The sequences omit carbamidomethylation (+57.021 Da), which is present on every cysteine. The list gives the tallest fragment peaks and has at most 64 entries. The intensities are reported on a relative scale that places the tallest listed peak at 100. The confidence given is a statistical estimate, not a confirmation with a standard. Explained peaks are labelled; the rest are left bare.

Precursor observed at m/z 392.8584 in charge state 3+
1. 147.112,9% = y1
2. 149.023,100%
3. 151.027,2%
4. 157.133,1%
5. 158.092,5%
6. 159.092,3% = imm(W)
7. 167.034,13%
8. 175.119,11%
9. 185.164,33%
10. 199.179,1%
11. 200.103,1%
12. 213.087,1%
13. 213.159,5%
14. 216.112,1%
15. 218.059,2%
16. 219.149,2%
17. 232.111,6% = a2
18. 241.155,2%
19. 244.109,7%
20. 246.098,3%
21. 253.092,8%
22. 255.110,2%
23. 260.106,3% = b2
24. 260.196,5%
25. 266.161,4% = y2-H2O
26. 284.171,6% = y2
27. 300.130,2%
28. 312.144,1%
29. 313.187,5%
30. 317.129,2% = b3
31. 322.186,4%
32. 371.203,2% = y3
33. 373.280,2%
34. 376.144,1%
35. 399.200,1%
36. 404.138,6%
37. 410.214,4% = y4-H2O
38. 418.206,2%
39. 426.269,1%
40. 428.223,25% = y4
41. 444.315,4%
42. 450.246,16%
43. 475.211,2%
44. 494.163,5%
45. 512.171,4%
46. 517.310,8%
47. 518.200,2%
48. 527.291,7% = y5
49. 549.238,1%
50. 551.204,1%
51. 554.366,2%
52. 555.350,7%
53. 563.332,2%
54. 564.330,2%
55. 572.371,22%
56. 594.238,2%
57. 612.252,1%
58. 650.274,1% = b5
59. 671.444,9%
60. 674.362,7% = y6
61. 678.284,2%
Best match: VCGWFVGSHK, probability 0.99
Monoisotopic mass: 1175.5546 Da | Precursor mass error: -1.0 ppm | Explained intensity: 19% | Cleavages seen: 8 of 9 | Protein: DUF1080 domain-containing protein (pqn-52, G4SL51) | Order not shown by the fragments: V1-C2

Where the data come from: The sample was obtained from Caenorhabditis elegans. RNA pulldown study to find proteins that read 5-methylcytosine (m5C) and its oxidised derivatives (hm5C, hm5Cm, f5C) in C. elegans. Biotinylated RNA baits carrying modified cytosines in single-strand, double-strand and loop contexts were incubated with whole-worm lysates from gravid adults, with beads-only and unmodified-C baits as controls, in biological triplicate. The sample: material: whole worm lysate, RNA bait pulldown; time: gravid adult; medium: NGM plates with E. coli HB101. Protease used: trypsin. The mass spectrometer used for acquisition was Q Exactive. The peak lists were processed by MaxQuant, which moves fragments of known charge to their 1+ m/z.